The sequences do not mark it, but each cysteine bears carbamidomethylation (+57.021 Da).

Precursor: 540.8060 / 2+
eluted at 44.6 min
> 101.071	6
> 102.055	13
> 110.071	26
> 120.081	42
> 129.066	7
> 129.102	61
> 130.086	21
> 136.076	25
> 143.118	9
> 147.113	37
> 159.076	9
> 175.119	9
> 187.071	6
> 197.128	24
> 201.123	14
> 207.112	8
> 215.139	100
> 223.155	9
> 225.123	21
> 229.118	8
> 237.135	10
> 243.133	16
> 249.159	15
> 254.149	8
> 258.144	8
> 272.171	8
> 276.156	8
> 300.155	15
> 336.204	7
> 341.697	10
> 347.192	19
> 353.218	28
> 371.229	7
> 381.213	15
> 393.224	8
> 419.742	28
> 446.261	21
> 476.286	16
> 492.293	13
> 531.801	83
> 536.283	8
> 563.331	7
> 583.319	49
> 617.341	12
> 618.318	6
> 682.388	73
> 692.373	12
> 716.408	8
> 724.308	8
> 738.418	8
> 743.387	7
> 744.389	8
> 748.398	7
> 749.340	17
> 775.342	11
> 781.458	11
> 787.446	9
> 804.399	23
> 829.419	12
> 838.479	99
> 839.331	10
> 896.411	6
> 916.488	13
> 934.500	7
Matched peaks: {"102.055": "a1", "110.071": "imm. H", "129.102": "y1-H2O", "130.086": "y1-NH3", "147.113": "y1", "215.139": "a2", "225.123": "b2-H2O", "237.135": "internal-VH", "243.133": "b2", "258.144": "y2-H2O", "276.156": "y2", "300.155": "b3", "336.204": "internal-VVH", "341.697": "y6^2", "347.192": "y3", "381.213": "b4-H2O", "393.224": "internal-GVVH", "419.742": "y8^2", "446.261": "y4", "476.286": "y9^2", "531.801": "prec-H2O^2", "583.319": "y5", "617.341": "b6-H2O", "682.388": "y6", "716.408": "b7-H2O", "781.458": "y7", "787.446": "b8-H2O", "838.479": "y8", "916.488": "b9-H2O", "934.500": "b9"}
Match: ELGVVHVAEK (0.99)
Modified residues: none
Calculated mass: 1079.5975 Da
Error: -0.1 ppm
Neutral mass: 1079.597 Da

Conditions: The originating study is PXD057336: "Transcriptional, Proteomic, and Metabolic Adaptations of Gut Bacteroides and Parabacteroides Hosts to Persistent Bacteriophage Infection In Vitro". Proteins were subjected to digestion with trypsin. Note that the data were acquired on Orbitrap Exploris 480 with HCD fragmentation.